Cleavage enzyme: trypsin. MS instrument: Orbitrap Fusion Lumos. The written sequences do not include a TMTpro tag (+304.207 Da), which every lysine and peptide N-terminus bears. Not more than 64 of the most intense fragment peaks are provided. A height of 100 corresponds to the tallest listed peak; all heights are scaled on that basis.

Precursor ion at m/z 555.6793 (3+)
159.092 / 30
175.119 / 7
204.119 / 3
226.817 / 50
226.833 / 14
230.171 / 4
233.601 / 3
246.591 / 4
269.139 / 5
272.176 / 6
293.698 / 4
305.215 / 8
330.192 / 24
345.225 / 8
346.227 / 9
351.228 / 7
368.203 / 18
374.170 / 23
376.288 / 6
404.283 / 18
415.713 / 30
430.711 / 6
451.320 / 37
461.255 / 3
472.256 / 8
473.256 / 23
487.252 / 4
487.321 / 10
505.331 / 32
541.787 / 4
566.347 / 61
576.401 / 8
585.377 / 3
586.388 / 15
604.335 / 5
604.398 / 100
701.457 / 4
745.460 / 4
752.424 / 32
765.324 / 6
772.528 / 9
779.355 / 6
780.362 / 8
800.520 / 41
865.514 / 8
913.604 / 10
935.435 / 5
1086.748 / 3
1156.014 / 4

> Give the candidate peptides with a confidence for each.
VTVPVLWDK
P(correct): 0.99
Close rivals: none in contention

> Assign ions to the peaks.
b3 at 604.398, y2 at 566.347, b5 at 800.520, y1 at 451.320, b2 at 505.331, y3 at 752.424, immonium W at 159.092, y3-17(2+) at 368.203, b1 at 404.283, b3-18 at 586.388, b2-18 at 487.321, b6 at 913.604, a5 at 772.528, tag ion at 305.215, a3 at 576.401, y4 at 865.514, a1 at 376.288, b4 at 701.457

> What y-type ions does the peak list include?
y1, y2, y3 and y4.